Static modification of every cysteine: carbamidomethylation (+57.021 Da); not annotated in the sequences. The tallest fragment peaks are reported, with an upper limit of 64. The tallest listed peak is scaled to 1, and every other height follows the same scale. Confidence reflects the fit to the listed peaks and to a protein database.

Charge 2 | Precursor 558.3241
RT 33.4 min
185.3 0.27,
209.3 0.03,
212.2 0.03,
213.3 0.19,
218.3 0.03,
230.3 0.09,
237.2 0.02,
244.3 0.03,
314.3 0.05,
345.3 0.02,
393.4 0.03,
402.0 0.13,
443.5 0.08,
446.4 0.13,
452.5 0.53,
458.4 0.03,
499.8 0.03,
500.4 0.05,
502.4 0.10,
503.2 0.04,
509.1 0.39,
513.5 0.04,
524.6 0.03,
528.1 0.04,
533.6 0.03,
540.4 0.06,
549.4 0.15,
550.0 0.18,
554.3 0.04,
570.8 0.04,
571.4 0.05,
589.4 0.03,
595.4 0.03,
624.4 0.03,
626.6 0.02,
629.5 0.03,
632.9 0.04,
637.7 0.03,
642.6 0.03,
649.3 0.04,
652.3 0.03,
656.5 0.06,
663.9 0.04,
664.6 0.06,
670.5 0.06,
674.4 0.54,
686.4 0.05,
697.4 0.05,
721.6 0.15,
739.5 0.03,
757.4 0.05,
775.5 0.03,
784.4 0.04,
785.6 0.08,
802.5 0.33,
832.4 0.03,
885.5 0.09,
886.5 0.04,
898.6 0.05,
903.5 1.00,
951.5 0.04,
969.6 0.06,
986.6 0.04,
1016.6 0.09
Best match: VLTKDLGGNAK (firm)
Mods: none | Formula: C48H86N14O16 | Mass error: -0.9 ppm | Share of listed intensity explained: 68% | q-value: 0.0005 | Taxon: Pogona vitticeps | Order not shown by the fragments: D5-L6, G7-N9
Fragment annotation: {"a2": 185.3, "b2": 213.3, "y2": 218.3, "y8^2+": 402.0, "y9-H2O^2+": 443.5, "y5": 446.4, "y9^2+": 452.5, "y10^2+": 509.1, "b5-NH3": 540.4, "p-H2O^2+": 549.4, "y7-H2O": 656.5, "b6": 670.5, "y7": 674.4, "y8": 802.5, "y9-H2O": 885.5, "b9": 898.6, "y9": 903.5, "b10-H2O": 951.5, "b10": 969.6, "y10": 1016.6}

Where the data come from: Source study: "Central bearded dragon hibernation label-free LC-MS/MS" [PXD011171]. The sample was prepared from Pogona vitticeps. Proteolysis was carried out with trypsin. The instrument was Orbitrap Fusion Lumos. The fragment scans are low resolution (about ±0.5 m/z).